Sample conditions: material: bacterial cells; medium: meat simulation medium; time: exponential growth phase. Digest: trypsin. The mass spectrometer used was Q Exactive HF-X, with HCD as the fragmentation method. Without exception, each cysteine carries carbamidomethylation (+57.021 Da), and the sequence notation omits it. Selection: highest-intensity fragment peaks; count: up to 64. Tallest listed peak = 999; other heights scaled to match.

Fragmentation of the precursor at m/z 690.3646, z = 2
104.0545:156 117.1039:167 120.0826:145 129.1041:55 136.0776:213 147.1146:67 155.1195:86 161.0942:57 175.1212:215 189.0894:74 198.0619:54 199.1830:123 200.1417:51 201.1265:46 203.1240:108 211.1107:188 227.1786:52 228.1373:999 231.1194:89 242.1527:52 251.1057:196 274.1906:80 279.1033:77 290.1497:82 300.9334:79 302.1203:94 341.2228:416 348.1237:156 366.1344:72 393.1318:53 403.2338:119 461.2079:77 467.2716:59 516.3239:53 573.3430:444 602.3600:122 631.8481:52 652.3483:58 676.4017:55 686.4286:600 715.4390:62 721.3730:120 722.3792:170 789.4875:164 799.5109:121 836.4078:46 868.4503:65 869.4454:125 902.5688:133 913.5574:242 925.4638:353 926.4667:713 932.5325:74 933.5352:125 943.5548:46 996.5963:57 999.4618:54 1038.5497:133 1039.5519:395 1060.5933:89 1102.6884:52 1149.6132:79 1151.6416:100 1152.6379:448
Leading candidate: STMM(ox)NILGLLDR [99%]
Modifications: oxidation on M4 | Molecular formula: C57H102N16O19S2 | Calculated mass: 1378.6949 Da | Intensity explained: 25% | Cleavages seen: 10 of 11 | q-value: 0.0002 | Observed mass: 1378.715 Da
What each peak is: 104.05 -> M immonium, 161.09 -> a2, 175.12 -> y1, 189.09 -> b2, 290.15 -> y2, 302.12 -> b3-H2O, 393.13 -> MM(ox)N internal, 403.23 -> y3, 516.32 -> y4, 573.34 -> y5, 686.43 -> y6, 799.51 -> y7, 913.56 -> y8, 996.60 -> y9-CH4SO, 1060.59 -> y9
Likely also present: VQLIGFGNFEVR [z=2] - 228.14 -> b2, 274.19 -> y2, 341.22 -> b3, 721.37 -> y6, 925.46 -> y8, 1038.55 -> y9, 1151.64 -> y10